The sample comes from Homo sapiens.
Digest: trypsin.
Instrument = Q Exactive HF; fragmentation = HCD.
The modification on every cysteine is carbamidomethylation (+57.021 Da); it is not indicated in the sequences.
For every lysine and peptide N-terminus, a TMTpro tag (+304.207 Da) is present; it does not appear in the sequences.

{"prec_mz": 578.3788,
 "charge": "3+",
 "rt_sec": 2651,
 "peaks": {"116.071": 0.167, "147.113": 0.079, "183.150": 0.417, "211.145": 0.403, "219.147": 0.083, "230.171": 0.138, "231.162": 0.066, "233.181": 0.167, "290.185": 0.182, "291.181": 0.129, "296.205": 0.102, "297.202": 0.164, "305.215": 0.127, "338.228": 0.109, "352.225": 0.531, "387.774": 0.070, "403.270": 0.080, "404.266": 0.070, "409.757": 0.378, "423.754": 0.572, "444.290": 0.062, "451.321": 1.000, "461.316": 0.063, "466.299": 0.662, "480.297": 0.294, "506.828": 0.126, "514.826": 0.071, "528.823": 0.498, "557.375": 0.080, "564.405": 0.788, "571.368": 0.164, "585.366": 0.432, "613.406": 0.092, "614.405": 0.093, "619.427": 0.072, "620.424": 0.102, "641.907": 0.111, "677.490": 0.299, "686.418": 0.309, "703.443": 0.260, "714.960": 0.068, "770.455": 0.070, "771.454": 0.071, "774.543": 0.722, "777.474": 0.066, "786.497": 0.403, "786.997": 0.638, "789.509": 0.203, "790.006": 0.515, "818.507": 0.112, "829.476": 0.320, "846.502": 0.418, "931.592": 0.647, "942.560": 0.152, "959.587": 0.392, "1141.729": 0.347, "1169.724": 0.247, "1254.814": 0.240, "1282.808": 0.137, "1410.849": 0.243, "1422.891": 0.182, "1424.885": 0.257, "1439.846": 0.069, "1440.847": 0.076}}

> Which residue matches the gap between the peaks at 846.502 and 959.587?
Delta = 113.085; match: leucine or isoleucine (L/I) (residue mass 113.084).

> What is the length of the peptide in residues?
It contains 9 residues.

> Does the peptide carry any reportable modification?
Yes, the peptide bears methylation on E4.

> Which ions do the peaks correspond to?
mz,ion
451.321,y1 +K
564.405,y2 +I
677.490,y3 +L
774.543,y4 +P
387.774,y4^2
461.316,b1 +R
231.162,b1^2
703.443,b3 +LE
352.225,b3^2
846.502,b4 +E[+14.0157]
423.754,b4^2
959.587,b5 +I
480.297,b5^2
528.823,b6^2 +P
1169.724,b7 +L
585.366,b7^2
1282.808,b8 +I
641.907,b8^2
571.368,y7-H2O^2
557.375,b2-NH3
686.418,b3-NH3
829.476,b4-NH3
942.560,b5-NH3
818.507,a4
931.592,a5
1141.729,a7
1254.814,a8
183.150,IP-CO internal
211.145,IP internal
305.215,intact tag

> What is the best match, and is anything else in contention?
RLEE[+14.0157]IPLIK, probability 90%

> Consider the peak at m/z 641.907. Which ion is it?
At m/z 641.907: b8^2, corresponding to the first 8 residues (RLEEIPLI), charge 2+.

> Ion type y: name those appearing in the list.
y1, y2, y3 and y4.

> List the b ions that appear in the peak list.
b1, b3, b4, b5, b6, b7 and b8.